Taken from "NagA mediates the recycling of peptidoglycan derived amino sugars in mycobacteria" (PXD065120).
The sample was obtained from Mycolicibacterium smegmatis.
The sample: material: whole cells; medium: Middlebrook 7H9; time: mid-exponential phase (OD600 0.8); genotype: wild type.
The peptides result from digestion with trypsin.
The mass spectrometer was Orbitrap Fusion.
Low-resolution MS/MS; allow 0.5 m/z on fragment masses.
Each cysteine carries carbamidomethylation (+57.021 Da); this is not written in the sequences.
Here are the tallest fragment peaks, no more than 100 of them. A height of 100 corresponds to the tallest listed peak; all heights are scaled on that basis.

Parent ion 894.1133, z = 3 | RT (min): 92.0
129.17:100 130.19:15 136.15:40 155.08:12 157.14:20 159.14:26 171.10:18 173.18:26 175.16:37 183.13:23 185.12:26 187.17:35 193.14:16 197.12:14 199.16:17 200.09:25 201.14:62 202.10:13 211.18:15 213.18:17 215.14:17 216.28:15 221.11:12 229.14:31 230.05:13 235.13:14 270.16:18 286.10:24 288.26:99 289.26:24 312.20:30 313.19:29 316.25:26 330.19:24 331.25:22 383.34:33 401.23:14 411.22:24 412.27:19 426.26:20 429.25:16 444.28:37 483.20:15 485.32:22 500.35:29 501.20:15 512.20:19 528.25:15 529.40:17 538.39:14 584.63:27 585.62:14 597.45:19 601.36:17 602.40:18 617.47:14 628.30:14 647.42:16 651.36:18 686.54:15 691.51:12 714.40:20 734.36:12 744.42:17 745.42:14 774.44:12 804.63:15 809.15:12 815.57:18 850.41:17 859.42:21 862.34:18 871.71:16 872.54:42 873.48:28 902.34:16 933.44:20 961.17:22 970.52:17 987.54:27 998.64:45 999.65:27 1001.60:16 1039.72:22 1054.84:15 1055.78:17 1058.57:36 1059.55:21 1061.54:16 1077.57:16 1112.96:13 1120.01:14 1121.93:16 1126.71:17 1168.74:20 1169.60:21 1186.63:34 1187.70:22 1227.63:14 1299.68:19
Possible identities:
* DSKIDSLYEGTTAIQAQDFFFRK 99%
Modified residues: none
Molecular formula: C121H182N30O39
Calculated mass: 2679.3180 Da
Precursor mass error: +0.0 ppm
Intensity explained: 26%
Cleavages seen: 10 of 22
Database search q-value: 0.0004
From protein: Broad-specificity linear acyl-CoA dehydrogenase FadE5 (fadE5, Q3L887)
Residues: 439-461
Species: Mycolicibacterium smegmatis
Order not fixed by the main ion series: D1-I4, S6-E9, G10-A13, F20-K23
Fragment matches: 129.17 [y_1-18], 136.15 [imm Y], 175.16 [a_2], 185.12 [b_2-18], 426.26 [b_4-18], 444.28 [b_4], 597.45 [y_4], 628.30 [b_6-18], 691.51 [b_13^2], 744.42 [y_5], 815.57 [y_14^2], 859.42 [y_6], 970.52 [y_7-17], 987.54 [y_7], 1058.57 [y_8], 1059.55 [y_8 iso1], 1061.54 [y_18^2], 1169.60 [y_9-17], 1186.63 [y_9], 1187.70 [y_9 iso1], 1299.68 [y_10]